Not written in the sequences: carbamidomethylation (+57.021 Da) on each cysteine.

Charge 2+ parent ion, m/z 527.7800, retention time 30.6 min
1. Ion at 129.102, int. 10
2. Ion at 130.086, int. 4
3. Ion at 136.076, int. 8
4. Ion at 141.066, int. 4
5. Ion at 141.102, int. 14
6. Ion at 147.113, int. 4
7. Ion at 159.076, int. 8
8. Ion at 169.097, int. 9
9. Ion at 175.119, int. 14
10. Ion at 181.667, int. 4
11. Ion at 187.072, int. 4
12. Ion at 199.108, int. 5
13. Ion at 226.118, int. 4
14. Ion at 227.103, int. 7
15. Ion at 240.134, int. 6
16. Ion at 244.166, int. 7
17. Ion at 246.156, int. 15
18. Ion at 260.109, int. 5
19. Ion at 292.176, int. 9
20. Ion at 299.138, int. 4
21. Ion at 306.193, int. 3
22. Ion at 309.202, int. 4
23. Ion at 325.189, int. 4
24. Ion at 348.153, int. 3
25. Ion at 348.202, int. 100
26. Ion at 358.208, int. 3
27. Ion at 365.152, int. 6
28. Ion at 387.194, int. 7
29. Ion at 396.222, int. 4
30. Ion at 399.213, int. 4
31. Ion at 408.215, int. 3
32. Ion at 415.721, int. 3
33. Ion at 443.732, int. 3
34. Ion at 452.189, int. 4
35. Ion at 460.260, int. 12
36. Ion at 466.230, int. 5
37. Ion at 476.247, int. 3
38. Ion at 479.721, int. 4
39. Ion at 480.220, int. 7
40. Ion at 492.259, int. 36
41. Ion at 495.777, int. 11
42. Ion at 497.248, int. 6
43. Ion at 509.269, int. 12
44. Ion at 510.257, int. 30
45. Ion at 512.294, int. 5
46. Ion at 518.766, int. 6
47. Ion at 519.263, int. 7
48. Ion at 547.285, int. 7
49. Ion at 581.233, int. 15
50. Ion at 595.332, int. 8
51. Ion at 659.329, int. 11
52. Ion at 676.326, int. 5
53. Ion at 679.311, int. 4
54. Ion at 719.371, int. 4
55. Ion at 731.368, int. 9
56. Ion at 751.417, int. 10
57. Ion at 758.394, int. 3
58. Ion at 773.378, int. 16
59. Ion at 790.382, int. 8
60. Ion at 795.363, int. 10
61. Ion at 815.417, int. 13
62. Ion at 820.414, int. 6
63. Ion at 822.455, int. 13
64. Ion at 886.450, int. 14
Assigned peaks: 175.119 y1 +R, 399.213 y3 +SH, 512.294 y4 +I, 659.329 y5 +M[Oxidation], 758.394 y6 +V, 815.417 y7 +G, 408.215 y7^2, 886.450 y8 +A, 443.732 y8^2, 492.259 y9^2 +P, 169.097 b2 +AP, 240.134 b3 +A, 396.222 b5 +GV, 595.332 y5-CH4SO, 751.417 y7-CH4SO, 822.455 y8-CH4SO, 460.260 y9-CH4SO^2, 141.102 a2, 495.777 parent-CH4SO^2, 518.766 parent-H2O^2, 519.263 parent-NH3^2, 226.118 internal PAG, 325.189 internal PAGV
Top hit: APAGVM[Oxidation]ISHR
Posterior probability: 0.90
Modifications: oxidation on M6; Calculated monoisotopic mass: 1053.5389 Da; Precursor error: +6.2 ppm; Backbone bonds with an ion: 8 of 9; From protein: Putative fatty-acid--CoA ligase FadD21 (fadD21, P9WQ49); Residues whose order the peaks leave open: S8-H9

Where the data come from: Taxon: Mycobacterium tuberculosis H37Rv. Proteins were subjected to digestion with trypsin. Tandem mass spectra were obtained on Orbitrap Eclipse.